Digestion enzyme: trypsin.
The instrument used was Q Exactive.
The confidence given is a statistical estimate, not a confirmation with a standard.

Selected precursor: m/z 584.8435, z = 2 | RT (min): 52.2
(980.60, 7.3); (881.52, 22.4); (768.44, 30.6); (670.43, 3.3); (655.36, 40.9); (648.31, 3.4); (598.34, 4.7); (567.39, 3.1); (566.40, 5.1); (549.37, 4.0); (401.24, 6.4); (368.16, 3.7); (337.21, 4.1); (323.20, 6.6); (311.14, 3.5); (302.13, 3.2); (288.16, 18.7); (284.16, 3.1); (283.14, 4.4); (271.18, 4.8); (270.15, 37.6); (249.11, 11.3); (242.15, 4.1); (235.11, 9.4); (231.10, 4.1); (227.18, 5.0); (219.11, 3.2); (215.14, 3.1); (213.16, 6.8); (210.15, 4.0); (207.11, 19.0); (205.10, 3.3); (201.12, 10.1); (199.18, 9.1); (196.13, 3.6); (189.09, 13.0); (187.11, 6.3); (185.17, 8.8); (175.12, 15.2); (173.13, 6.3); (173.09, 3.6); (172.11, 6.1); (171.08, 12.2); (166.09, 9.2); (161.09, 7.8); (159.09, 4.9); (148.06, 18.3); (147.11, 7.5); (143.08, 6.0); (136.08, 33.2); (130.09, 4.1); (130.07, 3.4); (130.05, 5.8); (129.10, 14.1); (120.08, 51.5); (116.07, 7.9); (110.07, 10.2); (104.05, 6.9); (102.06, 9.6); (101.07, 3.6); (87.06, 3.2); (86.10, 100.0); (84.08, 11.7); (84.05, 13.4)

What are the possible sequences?
STVLIGFYLR
Assignment confidence: 99%

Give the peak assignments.
175.12 y1 | 598.34 y4 | 655.36 y5 | 768.44 y6 | 881.52 y7 | 980.60 y8 | 189.09 b2 | 288.16 b3 | 401.24 b4 | 271.18 y2-NH3 | 171.08 b2-H2O | 270.15 b3-H2O | 161.09 a2 | 173.13 int(TV-CO) | 185.17 int(VL-CO) | 199.18 int(LI-CO) | 201.12 int(TV) | 205.10 int(GF) | 213.16 int(VL) | 227.18 int(LI) | 283.14 int(FY-CO) | 311.14 int(FY) | 368.16 int(GFY) | 86.10 imm. L/I | 120.08 imm. F | 136.08 imm. Y